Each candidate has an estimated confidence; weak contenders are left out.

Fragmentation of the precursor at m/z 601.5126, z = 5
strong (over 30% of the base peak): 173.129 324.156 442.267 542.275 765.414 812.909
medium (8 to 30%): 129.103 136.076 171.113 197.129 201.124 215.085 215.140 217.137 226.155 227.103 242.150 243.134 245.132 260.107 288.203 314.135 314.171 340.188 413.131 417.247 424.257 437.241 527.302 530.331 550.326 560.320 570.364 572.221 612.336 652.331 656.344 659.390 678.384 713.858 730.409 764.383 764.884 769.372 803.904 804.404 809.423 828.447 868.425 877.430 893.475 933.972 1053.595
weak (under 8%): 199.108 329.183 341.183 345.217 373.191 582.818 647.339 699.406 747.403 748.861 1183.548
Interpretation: SLQPPELIGAMLEPTDEEPKEEKPPTK
Certainty: 0.99
Lower-ranked matches: none in contention
Chemical formula: C132H215N31O46S; Mass error: +3.6 ppm; Cleavages seen: 16 of 26; Protein: X antigen family member 2 (XAGE2, Q96GT9); Location: 16-42; Precursor neutral mass: 3002.527 Da
Assigned peaks:
y14++: 812.909
y4: 442.267
a2: 173.129
b7: 765.414
y14+++: 542.275
int PPE: 324.156
y9: 1053.595
int ML-CO: 217.137
y15-H2O++: 868.425
y9++: 527.302
y14-H2O++ M+1: 804.404
int PPEL: 437.241
y14-H2O++: 803.904
int EL: 243.134
int GAM: 260.107
y13++ M+1: 764.884
b2: 201.124
y13++: 764.383
int PTDEE: 572.221
y12++: 713.858
y15++: 877.430
y16++: 933.972
b6: 652.331
int PE: 227.103
int LQ: 242.150
int PPELI: 550.326
int EL-CO: 215.140
y1-H2O: 129.103
int PKEEK: 612.336
y11++: 656.344
y5: 570.364
int ML: 245.132
int PK: 226.155
int PEL: 340.188
y4-H2O: 424.257
int IG: 171.113
y7: 828.447
int PTD: 314.135
int PT: 199.108
b3: 329.183
b7-H2O: 747.403
y6: 699.406
int IGAM: 373.191
y3: 345.217
y11-H2O++: 647.339
y10-H2O++: 582.818

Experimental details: In terms of species, the sample is from Homo sapiens. Protease: trypsin. Spectra were acquired by HCD fragmentation.